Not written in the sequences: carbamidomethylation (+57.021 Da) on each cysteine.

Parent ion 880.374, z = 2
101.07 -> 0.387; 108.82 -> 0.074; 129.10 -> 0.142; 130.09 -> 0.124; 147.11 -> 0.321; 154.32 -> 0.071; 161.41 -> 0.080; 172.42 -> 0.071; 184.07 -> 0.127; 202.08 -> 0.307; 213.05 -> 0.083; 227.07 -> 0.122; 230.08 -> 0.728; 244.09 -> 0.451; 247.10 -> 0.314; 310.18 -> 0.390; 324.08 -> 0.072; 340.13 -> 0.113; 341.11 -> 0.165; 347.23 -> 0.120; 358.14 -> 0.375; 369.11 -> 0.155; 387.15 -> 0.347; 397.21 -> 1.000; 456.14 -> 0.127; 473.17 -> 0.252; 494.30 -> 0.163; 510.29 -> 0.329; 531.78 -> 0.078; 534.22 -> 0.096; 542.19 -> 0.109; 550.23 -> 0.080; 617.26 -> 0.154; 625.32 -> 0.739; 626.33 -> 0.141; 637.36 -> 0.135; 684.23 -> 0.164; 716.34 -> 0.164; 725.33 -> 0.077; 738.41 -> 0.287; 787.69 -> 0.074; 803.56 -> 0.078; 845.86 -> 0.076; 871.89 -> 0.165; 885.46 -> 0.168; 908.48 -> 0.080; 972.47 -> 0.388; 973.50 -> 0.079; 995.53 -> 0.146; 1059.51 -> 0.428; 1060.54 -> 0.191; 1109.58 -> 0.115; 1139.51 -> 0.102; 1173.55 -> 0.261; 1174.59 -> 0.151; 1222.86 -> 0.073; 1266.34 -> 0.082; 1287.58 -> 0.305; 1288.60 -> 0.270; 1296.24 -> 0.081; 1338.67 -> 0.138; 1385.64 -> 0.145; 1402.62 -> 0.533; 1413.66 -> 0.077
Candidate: NDQDNNSSM[Oxidation]IDISYK
Reliability: very strong, 99%
Also possible: nothing close
Modified residues: oxidation on M9; Formula: C70H110N20O31S; Cleavages seen: 12 of 14; Source protein: Intermembrane lipid transfer protein VPS13C (VPS13C, Q709C8); Taxon: Homo sapiens; Observed mass: 1758.733 Da; Residues whose order the peaks leave open: N1-D2, S8-M9
What each peak is: 101.07 [imm. Q] | 129.10 [y1-H2O] | 130.09 [y1-NH3] | 147.11 [y1] | 202.08 [a2] | 213.05 [b2-NH3] | 230.08 [b2] | 244.09 [internal DQ] | 310.18 [y2] | 340.13 [b3-H2O] | 341.11 [b3-NH3] | 358.14 [b3] | 397.21 [y3] | 456.14 [b4-NH3] | 473.17 [b4] | 510.29 [y4] | 625.32 [y5] | 684.23 [b6-NH3] | 738.41 [y6] | 972.47 [y8] | 1059.51 [y9] | 1173.55 [y10] | 1287.58 [y11] | 1402.62 [y12]

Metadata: Sample from Homo sapiens. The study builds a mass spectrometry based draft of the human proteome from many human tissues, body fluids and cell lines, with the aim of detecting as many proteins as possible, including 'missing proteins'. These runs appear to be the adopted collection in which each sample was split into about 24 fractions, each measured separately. The protease here was trypsin. Fragmentation mode: HCD.